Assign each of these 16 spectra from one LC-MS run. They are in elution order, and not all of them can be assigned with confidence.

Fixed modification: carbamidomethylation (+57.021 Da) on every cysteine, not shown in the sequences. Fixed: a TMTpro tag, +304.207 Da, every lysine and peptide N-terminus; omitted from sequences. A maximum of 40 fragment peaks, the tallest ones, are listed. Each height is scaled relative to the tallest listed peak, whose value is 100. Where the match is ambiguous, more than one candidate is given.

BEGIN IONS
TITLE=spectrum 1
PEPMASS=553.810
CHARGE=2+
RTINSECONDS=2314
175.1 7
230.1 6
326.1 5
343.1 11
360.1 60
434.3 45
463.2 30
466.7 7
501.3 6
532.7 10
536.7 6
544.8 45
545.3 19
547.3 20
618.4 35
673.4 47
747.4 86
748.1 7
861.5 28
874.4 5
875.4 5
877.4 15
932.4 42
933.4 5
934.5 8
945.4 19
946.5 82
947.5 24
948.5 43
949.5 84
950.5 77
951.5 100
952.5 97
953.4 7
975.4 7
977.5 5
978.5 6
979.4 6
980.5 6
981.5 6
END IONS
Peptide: ELAENAR (0.80); alternatively something unlisted (0.20)
Observed mass: 1105.605 Da
Ions assigned: y1 (175.1), y3 (360.1), y6 (673.4), b1 (434.3), b2 (547.3), b3 (618.4), b4 (747.4), b5 (861.5), b6 (932.4), y3-NH3 (343.1), prec-H2O++ (544.8), b6 M+1 (933.4)

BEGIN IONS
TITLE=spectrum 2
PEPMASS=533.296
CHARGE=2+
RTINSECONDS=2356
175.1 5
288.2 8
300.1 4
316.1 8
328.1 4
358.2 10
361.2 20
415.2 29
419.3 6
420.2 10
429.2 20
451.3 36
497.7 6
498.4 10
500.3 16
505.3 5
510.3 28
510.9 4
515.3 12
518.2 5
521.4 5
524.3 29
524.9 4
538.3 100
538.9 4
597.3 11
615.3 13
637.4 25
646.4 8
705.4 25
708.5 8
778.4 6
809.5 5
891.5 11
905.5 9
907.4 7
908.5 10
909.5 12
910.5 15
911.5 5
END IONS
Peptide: DAVDSVR (0.55); alternatively something unlisted (0.45)
Observed mass: 1064.577 Da
Ions assigned: y1 (175.1), y3 (361.2), y5++ (288.2), y6 (646.4), b1 (420.2), b4 (705.4), b6 (891.5), prec-H2O++ (524.3)

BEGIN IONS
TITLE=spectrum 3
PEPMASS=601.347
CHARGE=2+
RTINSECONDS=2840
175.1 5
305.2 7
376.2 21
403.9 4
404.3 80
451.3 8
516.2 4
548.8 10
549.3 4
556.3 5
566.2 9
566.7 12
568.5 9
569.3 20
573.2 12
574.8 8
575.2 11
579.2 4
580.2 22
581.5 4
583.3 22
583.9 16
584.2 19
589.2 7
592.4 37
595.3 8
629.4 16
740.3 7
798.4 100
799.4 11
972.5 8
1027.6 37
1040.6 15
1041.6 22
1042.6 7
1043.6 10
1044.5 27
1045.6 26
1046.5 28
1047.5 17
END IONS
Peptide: VPQPSVDR (0.35); alternatively something unlisted (0.65)
Observed mass: 1200.679 Da
Ions assigned: y1 (175.1), y5 (573.2), y7 (798.4), b1 (404.3), b3 (629.4), b7 (1027.6), y5-NH3 (556.3), a1 (376.2), prec-H2O++ (592.4), y7 M+1 (799.4)

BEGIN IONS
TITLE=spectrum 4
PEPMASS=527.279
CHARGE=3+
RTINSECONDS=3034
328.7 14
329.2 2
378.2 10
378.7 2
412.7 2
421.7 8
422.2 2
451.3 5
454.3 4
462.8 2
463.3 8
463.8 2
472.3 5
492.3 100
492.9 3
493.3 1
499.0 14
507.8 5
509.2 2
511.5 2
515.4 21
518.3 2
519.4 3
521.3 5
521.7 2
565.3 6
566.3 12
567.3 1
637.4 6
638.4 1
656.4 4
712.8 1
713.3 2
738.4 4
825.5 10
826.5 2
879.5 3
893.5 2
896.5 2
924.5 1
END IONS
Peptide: no reliable match
Observed mass: 1578.815 Da

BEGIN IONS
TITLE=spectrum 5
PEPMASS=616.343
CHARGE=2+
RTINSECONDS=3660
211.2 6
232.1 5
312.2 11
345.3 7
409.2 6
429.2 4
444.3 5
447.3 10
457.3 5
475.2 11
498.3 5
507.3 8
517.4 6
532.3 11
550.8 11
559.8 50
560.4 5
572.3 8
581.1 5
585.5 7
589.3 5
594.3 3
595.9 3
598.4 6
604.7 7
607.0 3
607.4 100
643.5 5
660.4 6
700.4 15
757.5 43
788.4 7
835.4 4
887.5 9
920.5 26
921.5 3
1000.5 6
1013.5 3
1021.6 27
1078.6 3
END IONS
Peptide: no confident match
Observed mass: 1230.671 Da

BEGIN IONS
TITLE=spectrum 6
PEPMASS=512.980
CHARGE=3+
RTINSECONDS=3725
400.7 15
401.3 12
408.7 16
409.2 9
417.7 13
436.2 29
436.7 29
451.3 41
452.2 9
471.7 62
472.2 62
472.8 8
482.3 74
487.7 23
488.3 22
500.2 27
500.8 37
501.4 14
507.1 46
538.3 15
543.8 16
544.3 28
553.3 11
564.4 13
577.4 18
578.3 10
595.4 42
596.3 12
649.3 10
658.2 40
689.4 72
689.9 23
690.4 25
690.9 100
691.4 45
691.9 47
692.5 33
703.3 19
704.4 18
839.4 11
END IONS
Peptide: LAVDPAAGSK (0.90)
Monoisotopic mass: 1535.9168 Da
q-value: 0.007
Observed mass: 1535.918 Da
Ions assigned: y1 (451.3), y2 (538.3), y3 (595.4), y6++ (417.7), b4 (703.3), b5++ (400.7), b6++ (436.2), b7++ (471.7), b8++ (500.2), b9++ (543.8), y3-H2O (577.4), prec-H2O+++ (507.1), y1 M+1 (452.2), y3 M+1 (596.3)

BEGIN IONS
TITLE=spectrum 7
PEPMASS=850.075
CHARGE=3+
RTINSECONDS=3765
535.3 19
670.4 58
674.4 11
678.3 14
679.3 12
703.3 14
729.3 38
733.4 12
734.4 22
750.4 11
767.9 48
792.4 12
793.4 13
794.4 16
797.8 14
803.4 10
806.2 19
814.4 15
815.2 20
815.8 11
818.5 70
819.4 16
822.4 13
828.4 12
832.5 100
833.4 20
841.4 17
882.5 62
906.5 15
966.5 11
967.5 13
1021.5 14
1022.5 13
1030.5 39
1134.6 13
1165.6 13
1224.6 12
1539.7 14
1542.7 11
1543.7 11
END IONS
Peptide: GMADGSIQWISEHM[Oxidation]QAPVPSS (0.55); alternatively something unlisted (0.45)
Observed mass: 2547.203 Da
Ions assigned: y8 (832.5), y8-H2O (814.4), y14-H2O++ (797.8), y8 M+1 (833.4)

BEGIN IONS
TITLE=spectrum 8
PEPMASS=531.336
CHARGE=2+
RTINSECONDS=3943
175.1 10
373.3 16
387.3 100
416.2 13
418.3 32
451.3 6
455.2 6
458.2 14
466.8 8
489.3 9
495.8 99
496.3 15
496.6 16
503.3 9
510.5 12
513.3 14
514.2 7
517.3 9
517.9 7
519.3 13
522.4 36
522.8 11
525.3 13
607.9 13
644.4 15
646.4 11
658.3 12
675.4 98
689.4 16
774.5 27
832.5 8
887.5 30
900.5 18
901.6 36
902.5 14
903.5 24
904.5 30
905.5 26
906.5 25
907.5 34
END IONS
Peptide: IAADVLR (0.60); alternatively something unlisted (0.40)
Observed mass: 1060.657 Da
Ions assigned: y1 (175.1), y3 (387.3), y6 (644.4), b1 (418.3), b2 (489.3), b4 (675.4), b5 (774.5), b6 (887.5), prec-H2O++ (522.4)

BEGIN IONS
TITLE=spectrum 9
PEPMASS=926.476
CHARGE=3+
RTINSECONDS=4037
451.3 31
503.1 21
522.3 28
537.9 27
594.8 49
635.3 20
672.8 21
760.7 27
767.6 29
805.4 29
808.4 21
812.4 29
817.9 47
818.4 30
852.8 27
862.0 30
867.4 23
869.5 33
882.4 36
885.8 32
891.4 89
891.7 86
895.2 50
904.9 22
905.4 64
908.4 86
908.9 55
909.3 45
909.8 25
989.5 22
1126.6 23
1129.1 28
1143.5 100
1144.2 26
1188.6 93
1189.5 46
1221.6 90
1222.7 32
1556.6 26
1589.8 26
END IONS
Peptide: no peptide assigned
Observed mass: 2776.406 Da

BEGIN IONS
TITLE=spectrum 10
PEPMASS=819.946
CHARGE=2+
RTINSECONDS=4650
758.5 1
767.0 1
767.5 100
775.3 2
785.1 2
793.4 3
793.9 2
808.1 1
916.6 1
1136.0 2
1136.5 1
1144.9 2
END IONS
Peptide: no reliable match
Observed mass: 1637.877 Da

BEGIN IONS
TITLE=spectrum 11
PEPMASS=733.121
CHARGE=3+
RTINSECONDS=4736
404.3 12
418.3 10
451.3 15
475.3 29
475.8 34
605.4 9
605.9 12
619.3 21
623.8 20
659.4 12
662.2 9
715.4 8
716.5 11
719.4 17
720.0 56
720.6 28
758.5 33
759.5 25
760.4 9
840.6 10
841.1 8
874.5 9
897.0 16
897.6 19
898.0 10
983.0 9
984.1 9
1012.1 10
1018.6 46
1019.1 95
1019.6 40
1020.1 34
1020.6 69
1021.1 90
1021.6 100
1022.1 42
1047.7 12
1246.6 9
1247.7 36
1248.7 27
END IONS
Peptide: no confident match
Observed mass: 2196.341 Da

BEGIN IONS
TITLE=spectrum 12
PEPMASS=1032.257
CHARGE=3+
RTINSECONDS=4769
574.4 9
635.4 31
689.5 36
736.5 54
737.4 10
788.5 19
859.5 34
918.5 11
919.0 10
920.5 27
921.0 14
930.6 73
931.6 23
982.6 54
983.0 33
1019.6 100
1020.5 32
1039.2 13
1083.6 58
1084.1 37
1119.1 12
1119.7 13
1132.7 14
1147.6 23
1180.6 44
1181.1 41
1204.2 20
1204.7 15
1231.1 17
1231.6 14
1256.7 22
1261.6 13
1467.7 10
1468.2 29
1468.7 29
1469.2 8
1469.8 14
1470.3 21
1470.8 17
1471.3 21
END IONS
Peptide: no reliable match
Observed mass: 3093.749 Da

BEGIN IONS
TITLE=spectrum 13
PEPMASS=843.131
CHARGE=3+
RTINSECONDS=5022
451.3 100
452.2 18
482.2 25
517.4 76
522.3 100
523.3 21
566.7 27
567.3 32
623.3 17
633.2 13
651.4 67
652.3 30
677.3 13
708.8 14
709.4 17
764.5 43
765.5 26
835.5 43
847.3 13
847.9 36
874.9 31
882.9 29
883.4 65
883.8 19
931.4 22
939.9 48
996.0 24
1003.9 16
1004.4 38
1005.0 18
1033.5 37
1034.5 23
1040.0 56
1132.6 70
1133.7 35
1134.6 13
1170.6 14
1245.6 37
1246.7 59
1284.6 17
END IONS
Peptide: no confident match
Observed mass: 2526.371 Da

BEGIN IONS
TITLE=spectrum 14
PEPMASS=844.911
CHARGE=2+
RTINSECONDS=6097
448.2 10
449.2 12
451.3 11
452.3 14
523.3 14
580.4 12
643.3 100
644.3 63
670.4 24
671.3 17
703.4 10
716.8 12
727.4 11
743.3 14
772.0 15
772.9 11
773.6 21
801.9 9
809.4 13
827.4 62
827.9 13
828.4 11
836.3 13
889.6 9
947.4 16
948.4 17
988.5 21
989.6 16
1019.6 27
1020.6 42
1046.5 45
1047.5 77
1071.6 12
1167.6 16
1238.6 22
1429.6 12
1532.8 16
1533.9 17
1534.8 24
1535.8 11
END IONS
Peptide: unassigned
Observed mass: 1687.807 Da

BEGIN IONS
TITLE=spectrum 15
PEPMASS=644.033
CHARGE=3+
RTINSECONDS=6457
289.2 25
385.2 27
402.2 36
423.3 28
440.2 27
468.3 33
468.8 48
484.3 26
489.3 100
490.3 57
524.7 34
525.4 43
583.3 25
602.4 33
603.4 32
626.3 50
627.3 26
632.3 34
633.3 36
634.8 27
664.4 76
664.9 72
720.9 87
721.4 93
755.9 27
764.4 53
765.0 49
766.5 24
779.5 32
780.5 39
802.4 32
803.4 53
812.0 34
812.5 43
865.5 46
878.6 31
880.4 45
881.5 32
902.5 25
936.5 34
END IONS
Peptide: unknown
Observed mass: 1929.077 Da

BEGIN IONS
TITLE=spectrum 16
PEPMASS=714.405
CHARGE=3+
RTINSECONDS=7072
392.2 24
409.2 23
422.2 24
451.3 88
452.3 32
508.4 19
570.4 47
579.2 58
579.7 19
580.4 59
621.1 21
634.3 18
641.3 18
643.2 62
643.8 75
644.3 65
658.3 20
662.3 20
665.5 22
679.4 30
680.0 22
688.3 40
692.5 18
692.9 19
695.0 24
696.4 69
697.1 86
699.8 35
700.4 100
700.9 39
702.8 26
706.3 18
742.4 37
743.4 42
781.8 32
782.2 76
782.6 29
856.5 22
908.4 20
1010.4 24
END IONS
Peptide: no confident match
Observed mass: 2140.193 Da

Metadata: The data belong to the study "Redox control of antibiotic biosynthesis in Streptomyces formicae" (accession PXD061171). organism=Streptomyces formicae. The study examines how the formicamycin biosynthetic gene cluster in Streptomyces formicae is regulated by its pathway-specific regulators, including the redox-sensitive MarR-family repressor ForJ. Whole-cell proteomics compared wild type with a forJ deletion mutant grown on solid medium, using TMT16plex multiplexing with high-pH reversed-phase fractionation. Experimental condition: material: whole-cell biomass; medium: SFM agar; time: 5 days growth. Peptides were produced with trypsin as the protease. Measured on Orbitrap Eclipse (CID). Low-resolution MS/MS; allow 0.5 m/z on fragment masses.